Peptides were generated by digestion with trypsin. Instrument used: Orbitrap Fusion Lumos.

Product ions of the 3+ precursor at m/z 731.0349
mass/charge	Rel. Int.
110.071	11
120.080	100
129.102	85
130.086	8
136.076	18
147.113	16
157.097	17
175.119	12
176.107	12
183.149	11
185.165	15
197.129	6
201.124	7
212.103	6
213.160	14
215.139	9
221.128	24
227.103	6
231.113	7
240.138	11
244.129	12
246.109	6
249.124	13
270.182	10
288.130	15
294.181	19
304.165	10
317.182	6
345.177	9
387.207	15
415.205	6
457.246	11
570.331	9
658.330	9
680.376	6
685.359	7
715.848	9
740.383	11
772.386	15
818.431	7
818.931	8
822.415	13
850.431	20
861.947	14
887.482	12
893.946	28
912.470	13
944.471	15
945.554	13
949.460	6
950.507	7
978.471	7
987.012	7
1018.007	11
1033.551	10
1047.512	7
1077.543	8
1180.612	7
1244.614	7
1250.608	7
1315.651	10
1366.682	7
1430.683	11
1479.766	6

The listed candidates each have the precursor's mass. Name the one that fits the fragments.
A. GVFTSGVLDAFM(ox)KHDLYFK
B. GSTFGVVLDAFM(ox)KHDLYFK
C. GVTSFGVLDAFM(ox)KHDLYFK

Candidate A, GVFTSGVLDAFM(ox)KHDLYFK.

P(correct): 99%
Ion assignments: 110.07 = imm H, 120.08 = imm F, 129.10 = a2, 130.09 = y1-17, 136.08 = imm Y, 147.11 = y1, 157.10 = b2, 185.17 = int VL-28, 213.16 = int VL, 221.13 = int FT-28, 231.11 = int FT-18, 244.13 = int SGV, 246.11 = int TSG, 249.12 = int FT, 270.18 = int GVL, 294.18 = y2, 304.17 = b3, 345.18 = int TSGV, 387.21 = b4-18, 457.25 = y3, 570.33 = y4, 658.33 = y10(2+), 685.36 = y5, 715.85 = y11(2+), 740.38 = y12-64(2+), 772.39 = y12(2+), 818.43 = y14-64(2+), 818.93 = y14-64(2+) iso1, 822.42 = y6, 850.43 = y14(2+), 861.95 = y15-64(2+), 893.95 = y15(2+), 912.47 = y16-64(2+), 944.47 = y16(2+), 949.46 = b17(2+), 950.51 = y7, 1018.01 = y17(2+), 1033.55 = y8-64, 1180.61 = y9-64, 1244.61 = y9, 1315.65 = y10, 1366.68 = y11-64, 1430.68 = y11, 1479.77 = y12-64